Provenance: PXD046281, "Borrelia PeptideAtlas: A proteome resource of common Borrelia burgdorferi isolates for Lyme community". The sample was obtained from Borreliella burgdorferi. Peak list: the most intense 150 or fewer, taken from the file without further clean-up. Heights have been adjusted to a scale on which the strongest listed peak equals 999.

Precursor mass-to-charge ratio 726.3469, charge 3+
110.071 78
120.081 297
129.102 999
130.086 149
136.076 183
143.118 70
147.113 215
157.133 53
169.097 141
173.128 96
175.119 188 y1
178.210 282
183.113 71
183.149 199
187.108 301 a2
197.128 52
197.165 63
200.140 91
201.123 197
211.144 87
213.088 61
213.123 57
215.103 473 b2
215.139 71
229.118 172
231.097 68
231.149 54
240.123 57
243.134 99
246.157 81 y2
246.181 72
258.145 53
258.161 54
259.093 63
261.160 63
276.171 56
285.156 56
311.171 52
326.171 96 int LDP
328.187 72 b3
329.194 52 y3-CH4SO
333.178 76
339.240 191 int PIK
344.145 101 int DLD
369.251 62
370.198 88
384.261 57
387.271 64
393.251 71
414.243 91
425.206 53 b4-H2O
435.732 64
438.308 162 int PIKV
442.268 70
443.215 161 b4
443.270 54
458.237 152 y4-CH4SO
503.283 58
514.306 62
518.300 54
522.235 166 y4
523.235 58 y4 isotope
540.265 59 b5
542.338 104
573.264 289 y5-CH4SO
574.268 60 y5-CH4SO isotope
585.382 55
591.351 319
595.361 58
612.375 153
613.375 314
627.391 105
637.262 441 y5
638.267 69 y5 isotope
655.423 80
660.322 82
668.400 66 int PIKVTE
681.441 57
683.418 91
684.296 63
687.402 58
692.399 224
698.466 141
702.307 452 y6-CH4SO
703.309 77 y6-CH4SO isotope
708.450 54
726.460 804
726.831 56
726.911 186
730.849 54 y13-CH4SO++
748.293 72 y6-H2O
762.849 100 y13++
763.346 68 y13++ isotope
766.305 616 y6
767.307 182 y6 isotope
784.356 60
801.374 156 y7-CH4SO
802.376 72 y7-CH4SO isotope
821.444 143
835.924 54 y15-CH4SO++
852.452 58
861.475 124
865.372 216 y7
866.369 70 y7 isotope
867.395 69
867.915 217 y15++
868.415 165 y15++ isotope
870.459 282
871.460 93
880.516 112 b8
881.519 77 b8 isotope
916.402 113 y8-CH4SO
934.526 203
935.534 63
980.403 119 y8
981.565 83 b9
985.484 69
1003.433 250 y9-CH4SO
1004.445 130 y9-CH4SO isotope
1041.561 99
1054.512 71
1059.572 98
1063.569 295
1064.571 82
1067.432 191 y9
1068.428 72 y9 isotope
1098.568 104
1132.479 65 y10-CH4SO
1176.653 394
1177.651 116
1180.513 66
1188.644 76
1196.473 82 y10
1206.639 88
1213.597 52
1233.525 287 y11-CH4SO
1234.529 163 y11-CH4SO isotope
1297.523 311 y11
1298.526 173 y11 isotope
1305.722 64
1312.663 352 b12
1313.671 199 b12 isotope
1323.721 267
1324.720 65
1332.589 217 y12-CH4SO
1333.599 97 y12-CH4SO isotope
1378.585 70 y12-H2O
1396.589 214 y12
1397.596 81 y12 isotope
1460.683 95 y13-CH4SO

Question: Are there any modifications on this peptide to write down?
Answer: Yes; oxidation on M17.

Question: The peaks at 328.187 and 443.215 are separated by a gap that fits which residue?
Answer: Delta = 115.028; match: aspartate (D) (residue mass 115.027).

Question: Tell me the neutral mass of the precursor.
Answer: 2176.019 Da, found by subtracting 1.00728 from the m/z and multiplying the difference by 3.

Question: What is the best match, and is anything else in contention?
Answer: VDLDPIKVTESDVEDEM(ox)AR [very strong]

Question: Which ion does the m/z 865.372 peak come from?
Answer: The peak at m/z 865.372 is assigned to y7, which represents the last 7 residues (VEDEMAR), charge 1+.

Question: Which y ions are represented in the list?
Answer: y1, y2, y4, y5, y6, y7, y8, y9, y10, y11, y12, y13 and y15.

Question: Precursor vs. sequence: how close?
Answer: Calc. m/z 726.3475, error -0.8 ppm.

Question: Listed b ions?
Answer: b2, b3, b4, b5, b8, b9 and b12.